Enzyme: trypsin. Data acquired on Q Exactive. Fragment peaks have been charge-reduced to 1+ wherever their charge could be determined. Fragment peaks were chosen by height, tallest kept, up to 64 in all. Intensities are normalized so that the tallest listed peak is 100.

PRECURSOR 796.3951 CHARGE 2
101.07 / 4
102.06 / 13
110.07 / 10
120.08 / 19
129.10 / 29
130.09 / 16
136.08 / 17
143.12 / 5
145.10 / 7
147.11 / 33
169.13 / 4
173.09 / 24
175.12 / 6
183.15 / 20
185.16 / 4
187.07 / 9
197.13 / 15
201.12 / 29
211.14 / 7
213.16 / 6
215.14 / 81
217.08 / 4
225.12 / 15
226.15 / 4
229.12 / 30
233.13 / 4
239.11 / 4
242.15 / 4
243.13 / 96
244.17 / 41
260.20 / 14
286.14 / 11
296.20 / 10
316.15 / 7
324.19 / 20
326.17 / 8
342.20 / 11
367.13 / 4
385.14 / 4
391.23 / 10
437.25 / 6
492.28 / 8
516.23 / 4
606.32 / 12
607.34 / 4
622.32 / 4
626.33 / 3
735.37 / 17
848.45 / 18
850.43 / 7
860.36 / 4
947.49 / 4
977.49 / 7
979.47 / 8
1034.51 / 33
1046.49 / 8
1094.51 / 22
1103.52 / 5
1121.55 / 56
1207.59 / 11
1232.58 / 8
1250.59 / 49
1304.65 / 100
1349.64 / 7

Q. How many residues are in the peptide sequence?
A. The peptide is 14 residues long.

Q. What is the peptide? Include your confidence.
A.
1. ELVESGELENTFPK (0.99)

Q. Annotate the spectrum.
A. 147.11 [y1], 244.17 [y2], 391.23 [y3], 492.28 [y4], 606.32 [y5], 735.37 [y6], 848.45 [y7], 977.49 [y8], 1034.51 [y9], 1121.55 [y10], 1250.59 [y11], 243.13 [b2], 342.20 [b3], 129.10 [y1-H2O], 130.09 [y1-NH3], 226.15 [y2-H2O], 1232.58 [y11-H2O], 225.12 [b2-H2O], 324.19 [b3-H2O], 102.06 [a1], 215.14 [a2], 185.16 [int(LV-CO)], 187.07 [int(GE)], 201.12 [int(VE-CO)], 213.16 [int(LV)], 217.08 [int(ES)], 229.12 [int(VE)], 316.15 [int(VES)], 120.08 [immonium F]

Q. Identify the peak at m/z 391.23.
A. At m/z 391.23: y3, corresponding to the last 3 residues (FPK), charge 1+.

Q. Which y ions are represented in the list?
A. y1, y2, y3, y4, y5, y6, y7, y8, y9, y10 and y11.